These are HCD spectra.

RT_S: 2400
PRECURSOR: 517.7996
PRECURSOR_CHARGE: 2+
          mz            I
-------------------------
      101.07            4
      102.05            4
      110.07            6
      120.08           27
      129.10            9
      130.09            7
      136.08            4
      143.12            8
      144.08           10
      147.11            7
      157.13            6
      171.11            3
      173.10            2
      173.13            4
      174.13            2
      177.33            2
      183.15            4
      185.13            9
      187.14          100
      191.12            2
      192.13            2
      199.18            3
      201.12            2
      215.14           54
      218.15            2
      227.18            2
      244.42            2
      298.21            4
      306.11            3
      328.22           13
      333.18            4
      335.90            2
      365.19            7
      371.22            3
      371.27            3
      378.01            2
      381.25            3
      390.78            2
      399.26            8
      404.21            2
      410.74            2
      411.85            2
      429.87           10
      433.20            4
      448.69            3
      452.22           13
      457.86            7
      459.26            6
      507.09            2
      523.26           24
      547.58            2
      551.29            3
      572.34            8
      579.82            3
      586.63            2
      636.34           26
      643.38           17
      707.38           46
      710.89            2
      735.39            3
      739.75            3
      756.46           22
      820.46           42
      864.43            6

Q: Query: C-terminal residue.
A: Lysine, K.

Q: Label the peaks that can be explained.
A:
- y1, 147.11
- y2, 218.15
- y3, 365.19
- y4, 452.22
- y5, 523.26
- y6, 636.34
- y7, 707.38
- y8, 820.46
- y8++, 410.74
- b2, 215.14
- b3, 328.22
- b4, 399.26
- y1-H2O, 129.10
- y1-NH3, 130.09
- y2-NH3, 201.12
- y5-CH4SO, 459.26
- y6-CH4SO, 572.34
- y7-CH4SO, 643.38
- y8-CH4SO, 756.46
- b4-H2O, 381.25
- a2, 187.14
- a4, 371.27
- int(LA-CO), 157.13
- int(LA), 185.13
- int(LL-CO), 199.18
- int(LL), 227.18
- int(LLA), 298.21
- int(ASM(+15.99)), 306.11

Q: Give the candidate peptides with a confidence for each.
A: TLLALASM(+15.99)AK (0.99)